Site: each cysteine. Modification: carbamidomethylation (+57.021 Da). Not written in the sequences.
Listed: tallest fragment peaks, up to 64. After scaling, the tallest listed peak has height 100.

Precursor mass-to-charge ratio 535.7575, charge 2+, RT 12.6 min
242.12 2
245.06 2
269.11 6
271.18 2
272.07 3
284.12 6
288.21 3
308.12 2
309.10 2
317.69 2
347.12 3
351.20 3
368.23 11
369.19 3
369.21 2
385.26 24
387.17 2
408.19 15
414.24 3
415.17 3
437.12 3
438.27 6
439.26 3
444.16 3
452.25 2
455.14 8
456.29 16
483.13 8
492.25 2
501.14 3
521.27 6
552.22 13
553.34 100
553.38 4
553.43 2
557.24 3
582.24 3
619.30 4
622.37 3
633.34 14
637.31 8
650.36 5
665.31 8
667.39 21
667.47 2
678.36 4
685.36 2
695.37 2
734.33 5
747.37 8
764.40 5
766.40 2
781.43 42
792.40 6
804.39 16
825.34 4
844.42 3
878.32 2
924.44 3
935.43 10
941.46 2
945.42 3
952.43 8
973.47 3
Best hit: ECNNPAPLR, probability 0.99
Modified residues: only the fixed ones
Formula: C43H71N15O15S
Precursor error: +2.8 ppm
Bonds covered: 7 of 8
Neutral mass: 1069.500 Da
Peak assignments: y2+ 288.21; y3+ 385.26; y4+ 456.29; y5+ 553.34; y6+ 667.39; y7+ 781.43; y8+ 941.46; y2-NH3+ 271.18; y3-NH3+ 368.23; y4-NH3+ 439.26; y6-NH3+ 650.36; y7-NH3+ 764.40; y8-NH3+ 924.44; b2-H2O+ 272.07; b4-NH3+ 501.14

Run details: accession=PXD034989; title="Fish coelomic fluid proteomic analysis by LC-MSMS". Digestion was done with trypsin. Analysis was carried out on timsTOF Pro.